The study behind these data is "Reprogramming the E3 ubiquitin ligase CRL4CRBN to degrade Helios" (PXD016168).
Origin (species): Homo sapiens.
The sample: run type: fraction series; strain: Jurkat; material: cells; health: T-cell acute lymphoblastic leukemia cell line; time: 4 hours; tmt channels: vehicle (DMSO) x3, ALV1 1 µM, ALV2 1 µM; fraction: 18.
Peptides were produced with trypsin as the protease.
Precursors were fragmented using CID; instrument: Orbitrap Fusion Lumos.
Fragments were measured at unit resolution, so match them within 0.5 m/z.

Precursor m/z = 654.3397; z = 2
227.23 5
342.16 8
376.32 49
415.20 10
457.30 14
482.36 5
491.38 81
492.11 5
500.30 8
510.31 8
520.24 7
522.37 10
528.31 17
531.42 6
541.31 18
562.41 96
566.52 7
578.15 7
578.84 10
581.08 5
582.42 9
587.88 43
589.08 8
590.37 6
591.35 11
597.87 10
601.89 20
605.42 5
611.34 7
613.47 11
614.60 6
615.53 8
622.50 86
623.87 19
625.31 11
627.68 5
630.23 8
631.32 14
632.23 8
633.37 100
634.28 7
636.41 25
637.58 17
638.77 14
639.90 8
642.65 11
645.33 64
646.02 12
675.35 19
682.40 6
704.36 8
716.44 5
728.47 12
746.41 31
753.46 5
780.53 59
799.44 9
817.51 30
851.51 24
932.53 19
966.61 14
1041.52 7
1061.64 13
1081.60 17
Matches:
1) LLDDAM(ox)AADK(tmt)	secure
Mods: oxidation on M6 and a TMT 6/10/11-plex tag on K10 | Chemical formula: C52[13C]4H95N12[15N]O20S | Theoretical neutral mass: 1306.6642 Da | Cleavages seen: 9 of 9 | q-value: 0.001
Interpreted peaks:
376.32,y1
491.38,y2
562.41,y3
633.37,y4
780.53,y5
851.51,y6
966.61,y7
1081.60,y8
541.31,y8(2+)
597.87,y9(2+)
227.23,b2
342.16,b3
457.30,b4
528.31,b5
675.35,b6
746.41,b7
817.51,b8
932.53,b9
615.53,y4-H2O
510.31,b5-H2O
728.47,b7-H2O
799.44,b8-H2O
500.30,a5
645.33,precursor-H2O(2+)
634.28,y4 13C